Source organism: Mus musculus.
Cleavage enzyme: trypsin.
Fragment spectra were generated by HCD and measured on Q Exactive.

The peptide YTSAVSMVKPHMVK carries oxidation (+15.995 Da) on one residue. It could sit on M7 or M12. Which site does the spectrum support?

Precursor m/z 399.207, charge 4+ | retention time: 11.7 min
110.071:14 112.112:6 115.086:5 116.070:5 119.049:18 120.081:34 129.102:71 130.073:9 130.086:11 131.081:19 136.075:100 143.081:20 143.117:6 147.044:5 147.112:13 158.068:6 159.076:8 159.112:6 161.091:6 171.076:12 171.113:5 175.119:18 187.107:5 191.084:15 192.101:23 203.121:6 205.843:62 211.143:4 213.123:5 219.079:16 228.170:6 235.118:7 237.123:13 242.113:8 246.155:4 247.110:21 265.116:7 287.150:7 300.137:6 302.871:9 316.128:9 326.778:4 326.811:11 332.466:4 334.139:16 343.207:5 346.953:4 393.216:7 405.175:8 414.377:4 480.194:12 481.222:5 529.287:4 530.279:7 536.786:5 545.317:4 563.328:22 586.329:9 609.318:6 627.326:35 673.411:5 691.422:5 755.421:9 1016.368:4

Agreement with y3 at 393.216, y5 at 627.326 and y6 at 755.421 is found for M12 but not for M7. Site assignment: M12 (YTSAVSMVKPHM(ox)VK).

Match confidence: very high, 99%
Ions assigned: {"147.11": "y1", "393.22": "y3", "530.28": "y4", "627.33": "y5", "755.42": "y6", "536.79": "y9^2+", "586.33": "y10^2+", "265.12": "b2", "129.10": "y1-H2O", "130.09": "y1-NH3", "228.17": "y2-H2O", "563.33": "y5-CH4SO", "691.42": "y6-CH4SO", "247.11": "b2-H2O", "334.14": "b3-H2O", "405.18": "b4-H2O", "237.12": "a2", "481.22": "internal-PHM(ox)V", "110.07": "imm(H)", "136.08": "imm(Y)"}